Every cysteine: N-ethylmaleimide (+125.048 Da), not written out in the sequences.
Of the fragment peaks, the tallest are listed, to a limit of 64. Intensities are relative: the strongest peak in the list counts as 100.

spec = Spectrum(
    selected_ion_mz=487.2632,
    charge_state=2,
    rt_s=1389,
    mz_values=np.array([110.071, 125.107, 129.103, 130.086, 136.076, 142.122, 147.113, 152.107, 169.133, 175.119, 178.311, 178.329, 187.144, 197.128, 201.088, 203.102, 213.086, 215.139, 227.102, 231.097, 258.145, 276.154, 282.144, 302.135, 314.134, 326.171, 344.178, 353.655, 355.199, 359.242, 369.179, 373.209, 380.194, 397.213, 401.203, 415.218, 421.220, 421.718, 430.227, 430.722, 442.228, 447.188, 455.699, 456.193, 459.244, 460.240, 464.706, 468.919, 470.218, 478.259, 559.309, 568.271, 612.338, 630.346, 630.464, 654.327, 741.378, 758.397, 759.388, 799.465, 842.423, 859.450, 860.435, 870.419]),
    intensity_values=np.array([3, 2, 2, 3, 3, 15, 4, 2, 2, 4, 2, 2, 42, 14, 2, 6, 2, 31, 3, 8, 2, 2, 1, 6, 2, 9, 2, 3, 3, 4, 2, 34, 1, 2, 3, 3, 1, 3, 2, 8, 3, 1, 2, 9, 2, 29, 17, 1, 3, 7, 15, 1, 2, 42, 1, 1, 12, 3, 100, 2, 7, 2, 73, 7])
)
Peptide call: ITEAVSPEK, 99%
Chemical formula: C42H72N10O16
Theoretical neutral mass: 972.5128 Da
Backbone bonds with an ion: 8 of 8
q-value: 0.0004
Annotated peaks: [(147.113, "y(1)"), (276.154, "y(2)"), (373.209, "y(3)"), (460.240, "y(4)"), (559.309, "y(5)"), (630.346, "y(6)"), (759.388, "y(7)"), (380.194, "y(7)^2+"), (860.435, "y(8)"), (430.722, "y(8)^2+"), (215.139, "b(2)"), (344.178, "b(3)"), (415.218, "b(4)"), (129.103, "y(1)-H2O"), (130.086, "y(1)-NH3"), (258.145, "y(2)-H2O"), (355.199, "y(3)-H2O"), (442.228, "y(4)-H2O"), (612.338, "y(6)-H2O"), (741.378, "y(7)-H2O"), (842.423, "y(8)-H2O"), (421.718, "y(8)-H2O^2+"), (197.128, "b(2)-H2O"), (326.171, "b(3)-H2O"), (187.144, "a(2)"), (478.259, "precursor-H2O^2+"), (201.088, "EA internal"), (203.102, "TE-CO internal"), (213.086, "TE-H2O internal"), (227.102, "PE internal"), (231.097, "TE internal"), (302.135, "TEA internal"), (314.134, "SPE internal"), (401.203, "TEAV internal")]

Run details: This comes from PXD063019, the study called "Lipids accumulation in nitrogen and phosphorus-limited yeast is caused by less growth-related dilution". Species in the dataset: Yarrowia lipolytica and Rhodotorula toruloides. The sample: strain: IFO0880; material: cells; method: label-free data-dependent acquisition, Orbitrap Fusion Lumos. Proteins were subjected to digestion with trypsin. Fragmentation was carried out by HCD.